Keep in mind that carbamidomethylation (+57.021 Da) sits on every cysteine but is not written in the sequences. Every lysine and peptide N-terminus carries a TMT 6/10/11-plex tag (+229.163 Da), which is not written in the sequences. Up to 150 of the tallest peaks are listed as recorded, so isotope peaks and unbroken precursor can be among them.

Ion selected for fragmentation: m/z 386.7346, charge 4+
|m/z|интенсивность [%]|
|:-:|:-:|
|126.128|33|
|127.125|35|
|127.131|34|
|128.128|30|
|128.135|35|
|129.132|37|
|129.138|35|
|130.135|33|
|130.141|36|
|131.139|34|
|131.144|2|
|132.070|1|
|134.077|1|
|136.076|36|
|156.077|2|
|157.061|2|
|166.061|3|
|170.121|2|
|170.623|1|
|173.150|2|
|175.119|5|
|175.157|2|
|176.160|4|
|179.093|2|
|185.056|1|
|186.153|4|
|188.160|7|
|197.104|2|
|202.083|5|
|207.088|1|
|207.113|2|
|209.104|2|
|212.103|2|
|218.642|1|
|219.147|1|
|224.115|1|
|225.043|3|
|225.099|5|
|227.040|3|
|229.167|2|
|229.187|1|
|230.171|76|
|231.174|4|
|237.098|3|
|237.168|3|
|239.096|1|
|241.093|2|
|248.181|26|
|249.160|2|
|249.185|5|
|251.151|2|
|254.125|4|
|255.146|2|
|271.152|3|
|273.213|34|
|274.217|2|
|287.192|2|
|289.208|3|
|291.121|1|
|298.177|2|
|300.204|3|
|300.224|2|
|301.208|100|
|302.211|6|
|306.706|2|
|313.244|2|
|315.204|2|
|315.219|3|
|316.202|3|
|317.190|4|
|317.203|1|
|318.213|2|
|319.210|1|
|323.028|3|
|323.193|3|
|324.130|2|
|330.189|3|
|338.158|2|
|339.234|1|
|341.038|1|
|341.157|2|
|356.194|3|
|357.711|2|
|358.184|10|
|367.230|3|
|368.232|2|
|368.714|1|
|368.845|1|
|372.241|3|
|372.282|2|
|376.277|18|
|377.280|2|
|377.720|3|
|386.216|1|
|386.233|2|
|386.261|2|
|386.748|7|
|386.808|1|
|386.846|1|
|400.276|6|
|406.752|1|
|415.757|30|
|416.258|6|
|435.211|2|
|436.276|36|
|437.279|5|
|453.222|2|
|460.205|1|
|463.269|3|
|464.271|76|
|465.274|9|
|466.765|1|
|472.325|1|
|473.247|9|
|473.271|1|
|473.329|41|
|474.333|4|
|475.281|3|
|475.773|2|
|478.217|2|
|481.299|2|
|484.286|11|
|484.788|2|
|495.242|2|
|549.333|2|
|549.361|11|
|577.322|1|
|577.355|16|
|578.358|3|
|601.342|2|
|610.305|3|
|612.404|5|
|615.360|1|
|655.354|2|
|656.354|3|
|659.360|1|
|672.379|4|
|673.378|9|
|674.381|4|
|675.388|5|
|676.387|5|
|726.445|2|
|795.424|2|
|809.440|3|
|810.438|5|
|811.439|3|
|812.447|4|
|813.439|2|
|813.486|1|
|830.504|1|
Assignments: y(1) (376.28) | y(2) (473.33) | y(2)++ (237.17) | y(3)++ (315.22) | y(4)++ (372.24) | y(5) (830.50) | y(5)++ (415.76) | y(6)++ (484.29) | y(6)+++ (323.19) | b(1) (301.21) | b(2) (464.27) | b(3) (577.36) | b(4)++ (357.71) | y(3)-NH3 (612.40) | y(3)-NH3++ (306.71) | y(4)-NH3 (726.45) | y(5)-NH3 (813.49) | y(5)-H2O++ (406.75) | y(6)-H2O++ (475.28) | y(6)-NH3++ (475.77) | a(1) (273.21) | a(2) (436.28) | a(3) (549.36) | internal-HS-CO (197.10) | internal-SN (202.08) | internal-HS-H2O (207.09) | internal-HS (225.10) | internal-IH (251.15) | internal-NR (271.15) | internal-SNR (358.18) | internal-HSNR (495.24) | immonium Y (136.08) | intact tag (230.17) | reporter (126.13) | reporter (127.13) | reporter (127.13) | reporter (128.13) | reporter (128.14) | reporter (129.13) | reporter (129.14) | reporter (130.14) | reporter (130.14) | reporter (131.14) | reporter (131.14) | intact tag isotope (231.17) | a(1) isotope (274.22) | b(1) isotope (302.21) | y(1) isotope (377.28) | y(5)++ isotope (416.26) | a(2) isotope (437.28) | b(2) isotope (465.27) | y(2) isotope (474.33) | y(6)++ isotope (484.79) | b(3) isotope (578.36)
Proposed peptide: AYIHSNRPK [99%]
Modified residues: only the fixed ones; Chemical formula: C64[13C]8H116N18[15N]2O17; Calculated monoisotopic mass: 1542.9036 Da; Intensity explained: 77%; Bond coverage: 8 of 8; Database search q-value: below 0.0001; Neutral mass: 1542.909 Da; Stretches of unproven order: none

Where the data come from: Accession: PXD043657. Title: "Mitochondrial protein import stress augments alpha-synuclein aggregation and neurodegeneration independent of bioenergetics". Species sampled: Mus musculus. Conditions of this sample: material: spinal cord, Triton X-100 insoluble fraction; extract: 0.5% Triton X-100 insoluble fraction. Digestion of the proteins employed trypsin. The measurements were made on Orbitrap Fusion Lumos.